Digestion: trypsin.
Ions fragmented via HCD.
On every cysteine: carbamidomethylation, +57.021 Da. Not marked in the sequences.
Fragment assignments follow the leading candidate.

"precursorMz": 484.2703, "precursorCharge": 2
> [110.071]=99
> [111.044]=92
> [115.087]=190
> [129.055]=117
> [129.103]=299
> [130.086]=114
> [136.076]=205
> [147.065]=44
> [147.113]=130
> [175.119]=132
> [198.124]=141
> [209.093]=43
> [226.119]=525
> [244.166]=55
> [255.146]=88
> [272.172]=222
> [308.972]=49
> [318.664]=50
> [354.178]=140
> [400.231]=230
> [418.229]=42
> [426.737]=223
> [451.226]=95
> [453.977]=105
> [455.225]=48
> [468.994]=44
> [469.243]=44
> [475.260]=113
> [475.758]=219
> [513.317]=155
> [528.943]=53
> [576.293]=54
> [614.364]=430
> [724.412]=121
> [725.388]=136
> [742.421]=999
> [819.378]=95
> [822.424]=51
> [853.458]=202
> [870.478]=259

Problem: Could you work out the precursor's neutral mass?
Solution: Using (m/z − 1.00728) × 2, the mass is 966.526 Da.

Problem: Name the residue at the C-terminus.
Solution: Arginine [R].

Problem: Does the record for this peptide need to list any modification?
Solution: No, none to report.

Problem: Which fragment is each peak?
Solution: y1 +R (175.119), y2 +P (272.172), y3 +Q (400.231), y4 +I (513.317), y5 +T (614.364), y6 +Q (742.421), y7 +Q (870.478), b2 +PQ (226.119), b3 +Q (354.178), b4 +T (455.225), y2-17 (255.146), y6-18 (724.412), y6-17 (725.388), y7-17 (853.458), y7-18(2+) (426.737), b2-17 (209.093), a2 (198.124), precursor-18(2+) (475.260), precursor-17(2+) (475.758)

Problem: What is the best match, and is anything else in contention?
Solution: PQQTIQPR, probability 99%

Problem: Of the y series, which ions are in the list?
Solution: y1, y2, y3, y4, y5, y6 and y7.

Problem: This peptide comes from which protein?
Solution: Doublecortin domain-containing protein 2B (DCDC2B, A2VCK2), residues 266 to 273.

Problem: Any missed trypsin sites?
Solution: No site was missed.